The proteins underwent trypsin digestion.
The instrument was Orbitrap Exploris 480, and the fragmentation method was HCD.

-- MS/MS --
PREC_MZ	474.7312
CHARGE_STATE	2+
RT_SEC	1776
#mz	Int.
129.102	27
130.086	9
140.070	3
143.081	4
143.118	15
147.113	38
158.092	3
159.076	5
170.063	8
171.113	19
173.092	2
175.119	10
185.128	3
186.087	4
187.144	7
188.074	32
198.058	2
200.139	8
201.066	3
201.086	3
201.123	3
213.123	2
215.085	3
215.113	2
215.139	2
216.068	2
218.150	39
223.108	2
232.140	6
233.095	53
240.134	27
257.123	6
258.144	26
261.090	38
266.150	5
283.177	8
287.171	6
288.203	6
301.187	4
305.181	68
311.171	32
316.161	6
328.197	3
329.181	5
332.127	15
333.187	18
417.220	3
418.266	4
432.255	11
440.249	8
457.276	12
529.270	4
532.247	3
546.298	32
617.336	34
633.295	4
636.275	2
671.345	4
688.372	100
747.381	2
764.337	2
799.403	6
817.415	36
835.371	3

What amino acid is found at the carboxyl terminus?
That is arginine (R).

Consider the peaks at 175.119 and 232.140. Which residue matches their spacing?
Spacing 57.021 -> glycine (G), residue mass 57.021.

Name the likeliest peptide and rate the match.
MEAANVTGR
Probability correct: 0.99
Other possibilities: none close

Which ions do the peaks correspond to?
m/z 175.12: y1
m/z 232.14: y2
m/z 333.19: y3
m/z 432.26: y4
m/z 546.30: y5
m/z 617.34: y6
m/z 688.37: y7
m/z 817.42: y8
m/z 261.09: b2
m/z 332.13: b3
m/z 158.09: y1-17
m/z 215.11: y2-17
m/z 316.16: y3-17
m/z 529.27: y5-17
m/z 671.35: y7-17
m/z 799.40: y8-18
m/z 233.10: a2
m/z 143.08: internal AA
m/z 159.08: internal TG
m/z 173.09: internal EA-28
m/z 186.09: internal AN
m/z 201.09: internal EA
m/z 201.12: internal VT
m/z 240.13: internal VTG-18
m/z 257.12: internal AAN
m/z 258.14: internal VTG

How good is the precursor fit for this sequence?
The theoretical value, m/z 474.7320, yields a relative error of -1.7 ppm.

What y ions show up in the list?
y1, y2, y3, y4, y5, y6, y7 and y8.

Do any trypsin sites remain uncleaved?
None.

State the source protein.
Uncharacterized protein (Mp_3g11830, A0AAF6AZU5), residues 18 to 26 (not unique: other genes encoding it, 1).